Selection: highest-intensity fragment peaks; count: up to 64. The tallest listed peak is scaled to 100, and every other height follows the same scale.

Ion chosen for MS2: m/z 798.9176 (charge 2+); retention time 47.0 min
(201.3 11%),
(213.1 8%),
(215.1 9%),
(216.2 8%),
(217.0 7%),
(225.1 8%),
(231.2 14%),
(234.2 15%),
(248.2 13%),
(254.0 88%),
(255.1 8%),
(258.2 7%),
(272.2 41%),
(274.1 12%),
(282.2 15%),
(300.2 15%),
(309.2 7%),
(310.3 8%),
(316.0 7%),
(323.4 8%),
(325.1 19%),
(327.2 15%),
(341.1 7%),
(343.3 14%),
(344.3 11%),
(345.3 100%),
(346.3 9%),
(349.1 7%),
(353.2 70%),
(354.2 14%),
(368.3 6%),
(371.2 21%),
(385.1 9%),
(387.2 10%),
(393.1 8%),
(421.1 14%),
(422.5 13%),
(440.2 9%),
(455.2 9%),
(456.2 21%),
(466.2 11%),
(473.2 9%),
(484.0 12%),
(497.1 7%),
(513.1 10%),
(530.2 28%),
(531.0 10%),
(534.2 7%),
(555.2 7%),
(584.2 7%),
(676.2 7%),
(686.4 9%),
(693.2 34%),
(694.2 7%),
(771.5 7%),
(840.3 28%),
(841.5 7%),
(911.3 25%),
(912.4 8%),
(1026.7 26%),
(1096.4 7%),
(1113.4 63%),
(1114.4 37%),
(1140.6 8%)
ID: ALSVLSDAFYGQPTK
Chance of being right: 99%
Other possibilities: n/a
Modified residues: none; Intensity explained: 68%; From protein: UDP-N-acetylmuramoyl-L-alanyl-D-glutamate--2,6-diaminopimelate ligase (murE, Q03523); Protein positions: 86-100; Taxon: Bacillus subtilis
Peak identities: 231.2 (y2-17) | 248.2 (y2) | 254.0 (b3-18) | 272.2 (b3) | 327.2 (y3-18) | 343.3 (a4) | 345.3 (y3) | 353.2 (b4-18) | 354.2 (b4-18 isotope) | 371.2 (b4) | 455.2 (y4-18) | 466.2 (b5-18) | 473.2 (y4) | 484.0 (b5) | 513.1 (y5-17) | 530.2 (y5) | 531.0 (y5 isotope) | 676.2 (y6-17) | 686.4 (b7) | 693.2 (y6) | 694.2 (y6 isotope) | 840.3 (y7) | 841.5 (y7 isotope) | 911.3 (y8) | 912.4 (y8 isotope) | 1026.7 (y9) | 1113.4 (y10) | 1114.4 (y10 isotope)

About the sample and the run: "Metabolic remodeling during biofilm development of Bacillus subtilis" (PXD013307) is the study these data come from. This sample is of Bacillus subtilis subsp. subtilis NCIB 3610 = ATCC 6051 = DSM 10 origin. Protein digestion was performed with trypsin. The method of fragmentation was HCD. Expect fragment mass errors of up to 0.5 m/z.